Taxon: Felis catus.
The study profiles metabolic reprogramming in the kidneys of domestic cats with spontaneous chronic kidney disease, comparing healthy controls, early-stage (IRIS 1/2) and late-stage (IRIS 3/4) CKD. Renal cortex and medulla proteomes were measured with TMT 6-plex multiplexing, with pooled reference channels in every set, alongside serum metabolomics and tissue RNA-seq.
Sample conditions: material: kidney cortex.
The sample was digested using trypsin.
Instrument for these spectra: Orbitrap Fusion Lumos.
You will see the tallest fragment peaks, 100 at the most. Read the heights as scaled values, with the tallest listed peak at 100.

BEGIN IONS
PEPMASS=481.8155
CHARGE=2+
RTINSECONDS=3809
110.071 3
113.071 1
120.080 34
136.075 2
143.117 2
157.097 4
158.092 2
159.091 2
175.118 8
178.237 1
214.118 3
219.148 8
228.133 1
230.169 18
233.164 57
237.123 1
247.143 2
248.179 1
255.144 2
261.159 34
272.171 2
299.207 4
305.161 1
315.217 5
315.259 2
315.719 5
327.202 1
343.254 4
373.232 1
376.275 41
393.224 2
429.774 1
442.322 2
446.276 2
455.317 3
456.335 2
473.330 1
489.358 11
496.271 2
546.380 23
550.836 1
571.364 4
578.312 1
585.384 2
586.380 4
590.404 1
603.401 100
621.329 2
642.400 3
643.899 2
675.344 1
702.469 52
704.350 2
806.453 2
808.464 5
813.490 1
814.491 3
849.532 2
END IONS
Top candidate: LFVGGIK(+229.16)
Assignment confidence: toss-up
Other possibilities: IFVGGIK(+229.16), toss-up
Mass alone cannot separate the I and L versions.
Fragment assignments (first sequence): 120.08 (imm(F)), 157.10 (int. VG), 214.12 (int. VGG), 219.15 (int. FV-CO), 228.13 (int. GGI), 230.17 (whole tag), 233.16 (a2+), 247.14 (int. FV), 261.16 (b2+), 327.20 (int. VGGI), 376.28 (y1+), 489.36 (y2+), 546.38 (y3+), 586.38 (y4-NH3+), 603.40 (y4+), 702.47 (y5+), 849.53 (y6+)